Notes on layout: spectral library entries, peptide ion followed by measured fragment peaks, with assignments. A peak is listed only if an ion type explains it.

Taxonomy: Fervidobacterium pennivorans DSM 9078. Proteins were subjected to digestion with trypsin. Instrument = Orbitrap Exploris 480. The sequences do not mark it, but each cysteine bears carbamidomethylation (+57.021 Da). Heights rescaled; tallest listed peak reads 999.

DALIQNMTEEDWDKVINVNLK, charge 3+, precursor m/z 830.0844
300.155 | 999 (b3);
187.071 | 682 (b2);
1029.998 | 375 (y17-NH3^2);
129.102 | 317 (y1-H2O);
974.476 | 281 (y16^2);
159.076 | 264 (a2);
374.240 | 262 (y3);
147.113 | 221 (y1);
587.352 | 214 (y5);
700.437 | 213 (y6);
199.180 | 189 (int. LI-CO);
917.455 | 184 (y15^2);
242.150 | 177 (int. IQ);
1038.505 | 171 (y17^2);
851.931 | 159 (y14^2);
799.504 | 147 (y7);
260.197 | 136 (y2);
243.108 | 132 (int. QN);
272.159 | 130 (a3);
1029.511 | 125 (y17-H2O^2);
1228.710 | 124 (y10);
927.601 | 118 (y8);
1095.053 | 116 (y18^2);
1042.628 | 115 (y9);
413.240 | 112 (b4);
1472.771 | 107 (y12);
1702.852 | 100 (y14);
227.176 | 85 (int. LI);
1343.741 | 84 (y11);
159.091 | 83 (immonium W);
473.309 | 83 (y4);
801.406 | 82 (y13^2);
1601.807 | 79 (y13)
Estimated confidence: 99%

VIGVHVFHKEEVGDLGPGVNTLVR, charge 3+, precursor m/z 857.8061
912.525 | 999 (y9);
855.503 | 709 (y8);
1197.657 | 506 (y12);
185.165 | 432 (a2);
1025.609 | 408 (y10);
270.181 | 334 (b3);
428.255 | 247 (y8^2);
773.904 | 239 (b14^2);
1180.629 | 197 (y12-NH3);
213.159 | 192 (b2);
506.308 | 179 (b5);
638.345 | 166 (b11^2);
889.505 | 162 (b8);
605.377 | 151 (b6);
1102.087 | 150 (y20^2);
602.359 | 147 (y5);
687.879 | 146 (b12^2);
758.454 | 146 (y7);
1140.640 | 145 (y11);
1296.725 | 143 (y13);
175.119 | 127 (y1);
716.390 | 123 (b13^2);
830.444 | 115 (b15^2);
1180.129 | 98 (y22^2);
752.443 | 94 (b7);
984.020 | 90 (y18^2);
1554.819 | 88 (y15);
456.766 | 85 (y9^2);
294.155 | 75 (int. GVH);
573.824 | 74 (b10^2);
1425.773 | 73 (y14);
393.222 | 67 (int. GVHV);
478.314 | 67 (a5);
1033.559 | 66 (y19^2);
701.432 | 65 (y6);
849.952 | 63 (b16-H2O^2);
237.134 | 61 (int. VH);
841.958 | 58 (y16^2);
764.900 | 56 (b14-H2O^2);
852.137 | 55 (p-NH3^3);
509.306 | 53 (b9^2);
1716.912 | 51 (b16);
1017.603 | 51 (b9)
Estimated confidence: 99%

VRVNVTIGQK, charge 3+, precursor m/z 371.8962
129.102 | 999 (y1-H2O);
147.113 | 648 (y1);
469.287 | 499 (b4);
332.193 | 313 (y3);
120.081 | 313 (b2-NH3^2);
130.086 | 305 (y1-NH3);
445.278 | 270 (y4);
540.364 | 192 (a5);
568.356 | 183 (b5);
546.323 | 134 (y5);
235.146 | 81 (b4^2);
239.150 | 80 (b2-NH3);
256.177 | 80 (b2);
258.146 | 72 (y2-NH3)
Estimated confidence: 99%

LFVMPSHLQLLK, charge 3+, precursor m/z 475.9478
120.081 | 999 (immonium F);
233.165 | 634 (a2);
935.567 | 446 (y8);
468.287 | 354 (y8^2);
203.121 | 301 (int. VM-CO);
219.149 | 265 (int. FV-CO);
261.160 | 240 (b2);
129.102 | 230 (y1-H2O);
247.144 | 223 (int. FV);
147.113 | 194 (y1);
676.378 | 162 (int. PSHLQL);
838.515 | 124 (y7);
533.807 | 124 (y9^2);
130.086 | 111 (y1-NH3);
563.292 | 90 (int. PSHLQ);
614.423 | 89 (y5);
376.245 | 82 (y6^2);
751.483 | 80 (y6);
1066.604 | 71 (y9);
231.117 | 66 (int. VM);
501.340 | 66 (y4);
260.197 | 56 (y2);
419.758 | 44 (y7^2);
435.237 | 38 (int. PSHL);
185.092 | 37 (int. PS);
157.097 | 35 (int. PS-CO);
322.150 | 34 (int. PSH);
917.559 | 32 (y8-H2O);
251.151 | 32 (int. HL);
410.755 | 26 (y7-H2O^2);
355.233 | 24 (int. LQL);
373.284 | 24 (y3);
484.313 | 22 (y4-NH3)
Estimated confidence: 99%